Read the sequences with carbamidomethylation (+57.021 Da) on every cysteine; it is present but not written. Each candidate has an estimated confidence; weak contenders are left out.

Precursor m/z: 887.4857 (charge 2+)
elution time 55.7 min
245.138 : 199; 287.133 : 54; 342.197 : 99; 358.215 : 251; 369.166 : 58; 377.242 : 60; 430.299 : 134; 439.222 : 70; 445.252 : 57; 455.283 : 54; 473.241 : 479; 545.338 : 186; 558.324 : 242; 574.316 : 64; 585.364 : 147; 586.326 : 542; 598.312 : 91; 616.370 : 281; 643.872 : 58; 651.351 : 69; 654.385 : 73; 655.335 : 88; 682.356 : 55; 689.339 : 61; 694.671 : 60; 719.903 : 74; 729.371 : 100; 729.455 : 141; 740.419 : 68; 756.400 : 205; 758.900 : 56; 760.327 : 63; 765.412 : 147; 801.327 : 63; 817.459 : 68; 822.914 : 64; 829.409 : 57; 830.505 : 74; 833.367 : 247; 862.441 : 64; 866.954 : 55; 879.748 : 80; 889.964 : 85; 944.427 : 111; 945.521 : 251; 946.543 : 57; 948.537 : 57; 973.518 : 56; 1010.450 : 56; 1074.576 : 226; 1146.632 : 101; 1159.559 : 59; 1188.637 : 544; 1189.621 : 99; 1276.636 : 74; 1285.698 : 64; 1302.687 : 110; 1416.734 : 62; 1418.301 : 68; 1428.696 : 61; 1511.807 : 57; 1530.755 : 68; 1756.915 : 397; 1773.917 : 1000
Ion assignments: 430.299 y4; 545.338 y5; 616.370 y6; 729.455 y7; 830.505 y8; 945.521 y9; 1074.576 y10; 651.351 y12^2; 1416.734 y13; 765.412 y14^2; 358.215 b3; 473.241 b4; 586.326 b5; 829.409 b7; 944.427 b8; 1511.807 y14-18; 756.400 y14-18^2; 682.356 b6-18; 455.283 int LIDL
Peptide: MLIDLNEDTLADLVAK
Assignment confidence: 90%
Formula: C77H132N18O27S | Calculated monoisotopic mass: 1772.9230 Da | Matched intensity: 38% | Cleavages seen: 11 of 15 | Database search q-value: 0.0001 | Measured neutral mass: 1772.957 Da

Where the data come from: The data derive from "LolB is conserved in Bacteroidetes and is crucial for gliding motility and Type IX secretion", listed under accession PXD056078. The sample was prepared from Flavobacterium johnsoniae. The digest was prepared with trypsin. Recorded on timsTOF Pro.